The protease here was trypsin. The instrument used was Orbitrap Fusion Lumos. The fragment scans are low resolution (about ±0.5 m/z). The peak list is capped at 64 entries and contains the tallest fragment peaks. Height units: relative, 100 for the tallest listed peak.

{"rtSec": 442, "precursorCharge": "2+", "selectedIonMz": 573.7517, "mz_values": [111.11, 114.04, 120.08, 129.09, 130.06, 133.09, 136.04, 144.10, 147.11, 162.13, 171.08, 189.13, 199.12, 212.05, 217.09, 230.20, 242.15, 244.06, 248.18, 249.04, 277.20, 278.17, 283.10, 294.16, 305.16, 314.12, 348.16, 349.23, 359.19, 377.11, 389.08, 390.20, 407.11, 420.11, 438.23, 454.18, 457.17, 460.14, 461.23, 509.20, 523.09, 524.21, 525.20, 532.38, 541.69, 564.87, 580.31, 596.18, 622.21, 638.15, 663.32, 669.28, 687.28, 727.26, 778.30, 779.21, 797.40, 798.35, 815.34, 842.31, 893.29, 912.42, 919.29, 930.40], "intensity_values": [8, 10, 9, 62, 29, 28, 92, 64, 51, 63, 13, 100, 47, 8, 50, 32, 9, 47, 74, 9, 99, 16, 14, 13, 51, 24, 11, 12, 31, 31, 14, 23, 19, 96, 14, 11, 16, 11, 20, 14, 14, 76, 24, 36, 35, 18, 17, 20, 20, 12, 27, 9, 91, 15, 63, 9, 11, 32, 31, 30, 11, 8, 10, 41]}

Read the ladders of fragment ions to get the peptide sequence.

Precursor m/z 573.7517 at 2+ works out to 1145.489 Da neutral mass.

In the y series, reading runs from the C-terminus and begins at water plus a proton (19.018):
y1 147.11: +128.09 = K/Q
y2 248.18: +101.07 = T
y3 377.11: +128.93 = E
y4 524.21: +147.10 = F
y5 687.28: +163.07 = Y
y6 815.34: +128.06 = K/Q
y7 930.40: +115.06 = D
From the last y ion up to MH+: 216.10 = a mass that would fit D + T, or E + S

The b-ion series, read from the N-terminus, with a start of 1.007 (one proton):
b2 217.09: +216.08 = a mass that would fit D + T, or E + S
b4 460.14: +243.05 = a mass that would fit D + K/Q, or E + N, or G + W, or R + S

That gives <216.08>D(K/Q)YFET(K/Q); these steps do not settle the rest.

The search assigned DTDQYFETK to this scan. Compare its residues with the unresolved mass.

216.08 = DT (calculated 216.075)
Peptide mass: 1145.488 Da (calculated).

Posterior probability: 0.99
Fragment matches: 147.11: y1 | 248.18: y2 | 377.11: y3 | 524.21: y4 | 687.28: y5 | 815.34: y6 | 930.40: y7 | 217.09: b2 | 460.14: b4 | 129.09: y1-H2O | 669.28: y5-H2O | 912.42: y7-H2O | 199.12: b2-H2O | 314.12: b3-H2O | 189.13: a2 | 564.87: precursor-H2O++ | 120.08: immonium F | 136.04: immonium Y | 525.20: y4 isotope